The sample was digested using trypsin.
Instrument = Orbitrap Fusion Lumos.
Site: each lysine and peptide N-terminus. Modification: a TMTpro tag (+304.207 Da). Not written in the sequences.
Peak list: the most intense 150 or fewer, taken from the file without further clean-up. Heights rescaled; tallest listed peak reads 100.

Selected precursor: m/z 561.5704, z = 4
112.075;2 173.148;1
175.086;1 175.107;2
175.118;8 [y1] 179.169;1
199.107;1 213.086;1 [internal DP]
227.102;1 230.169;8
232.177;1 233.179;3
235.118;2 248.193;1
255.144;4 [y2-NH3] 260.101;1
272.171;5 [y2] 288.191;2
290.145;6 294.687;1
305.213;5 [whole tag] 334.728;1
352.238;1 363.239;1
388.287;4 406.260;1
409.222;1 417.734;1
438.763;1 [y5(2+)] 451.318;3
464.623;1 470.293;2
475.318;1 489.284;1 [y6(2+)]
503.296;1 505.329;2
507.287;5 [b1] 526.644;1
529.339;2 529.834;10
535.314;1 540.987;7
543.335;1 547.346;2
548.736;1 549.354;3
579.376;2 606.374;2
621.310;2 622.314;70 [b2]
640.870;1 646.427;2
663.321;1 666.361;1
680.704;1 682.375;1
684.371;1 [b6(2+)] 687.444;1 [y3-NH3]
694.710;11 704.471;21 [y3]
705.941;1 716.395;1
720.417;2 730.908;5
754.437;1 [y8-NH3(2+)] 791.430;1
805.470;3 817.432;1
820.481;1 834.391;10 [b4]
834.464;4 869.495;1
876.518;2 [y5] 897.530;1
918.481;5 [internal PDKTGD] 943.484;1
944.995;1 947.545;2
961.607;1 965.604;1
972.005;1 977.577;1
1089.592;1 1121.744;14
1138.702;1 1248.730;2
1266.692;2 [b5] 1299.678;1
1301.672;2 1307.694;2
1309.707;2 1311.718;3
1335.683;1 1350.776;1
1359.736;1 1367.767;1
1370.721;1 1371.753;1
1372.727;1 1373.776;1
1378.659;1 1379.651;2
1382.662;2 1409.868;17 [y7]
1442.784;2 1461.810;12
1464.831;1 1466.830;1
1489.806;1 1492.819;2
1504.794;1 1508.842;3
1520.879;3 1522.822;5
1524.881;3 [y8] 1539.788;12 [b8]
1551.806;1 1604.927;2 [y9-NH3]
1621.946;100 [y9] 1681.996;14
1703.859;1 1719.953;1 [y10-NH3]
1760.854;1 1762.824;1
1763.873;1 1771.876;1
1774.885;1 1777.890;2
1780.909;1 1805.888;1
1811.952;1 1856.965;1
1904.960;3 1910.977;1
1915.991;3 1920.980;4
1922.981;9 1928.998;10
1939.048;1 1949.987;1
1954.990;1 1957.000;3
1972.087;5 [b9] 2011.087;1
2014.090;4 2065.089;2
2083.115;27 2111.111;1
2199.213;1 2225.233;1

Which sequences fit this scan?
  W(+15.99)DPDKTGDKPR - very likely

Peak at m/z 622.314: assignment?
The m/z 622.314 peak is b2, meaning the first 2 residues (WD), charge 1+.